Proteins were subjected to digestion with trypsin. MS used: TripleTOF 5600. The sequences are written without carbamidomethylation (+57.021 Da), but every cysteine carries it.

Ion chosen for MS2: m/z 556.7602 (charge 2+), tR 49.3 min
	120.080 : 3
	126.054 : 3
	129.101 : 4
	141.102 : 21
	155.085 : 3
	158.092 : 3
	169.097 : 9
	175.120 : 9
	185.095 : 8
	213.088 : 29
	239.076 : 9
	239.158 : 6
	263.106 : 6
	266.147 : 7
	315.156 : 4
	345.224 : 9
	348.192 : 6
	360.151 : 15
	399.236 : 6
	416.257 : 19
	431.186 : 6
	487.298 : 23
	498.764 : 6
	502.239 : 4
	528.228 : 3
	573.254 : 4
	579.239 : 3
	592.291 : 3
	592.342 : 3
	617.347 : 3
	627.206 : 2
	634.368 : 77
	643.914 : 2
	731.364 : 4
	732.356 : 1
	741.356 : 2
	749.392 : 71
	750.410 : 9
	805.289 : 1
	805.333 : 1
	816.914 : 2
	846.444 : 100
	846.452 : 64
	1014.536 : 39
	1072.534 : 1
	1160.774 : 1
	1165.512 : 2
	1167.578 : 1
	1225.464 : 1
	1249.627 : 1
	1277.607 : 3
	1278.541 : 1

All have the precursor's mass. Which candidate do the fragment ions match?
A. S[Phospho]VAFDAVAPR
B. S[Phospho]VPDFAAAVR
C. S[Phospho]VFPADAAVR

B - S[Phospho]VPDFAAAVR. Matched ions (b and y): 2 for A, 7 for B and 5 for C.

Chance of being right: 99%
Peak assignments: 175.12 = y1 | 345.22 = y3 | 416.26 = y4 | 487.30 = y5 | 634.37 = y6 | 749.39 = y7 | 846.44 = y8 | 158.09 = y1-NH3 | 399.24 = y4-NH3 | 169.10 = b2-H3PO4 | 266.15 = b3-H3PO4 | 741.36 = b8-H3PO4 | 239.08 = a2 | 213.09 = internal PD | 120.08 = Imm-F